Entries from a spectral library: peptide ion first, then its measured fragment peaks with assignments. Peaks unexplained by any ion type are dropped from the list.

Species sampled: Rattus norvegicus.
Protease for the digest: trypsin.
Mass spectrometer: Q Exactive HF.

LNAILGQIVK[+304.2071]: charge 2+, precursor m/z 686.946
(186.087, 12) [int. NA]  (211.108, 4) [b2-NH3]  (228.134, 48) [b2]  (271.176, 4) [a3]  (299.172, 100) [b3]
(305.215, 11) [tag ion]  (341.218, 5) [int. QIV]  (384.261, 13) [a4]  (395.229, 5) [b4-NH3]  (412.256, 24) [b4]
(451.320, 66) [y1]  (550.389, 61) [y2]  (663.473, 33) [y3]  (774.506, 6) [y4-NH3]  (791.532, 10) [y4]
(831.526, 6) [y5-NH3]  (848.553, 58) [y5]  (961.637, 33) [y6]
Match confidence: firm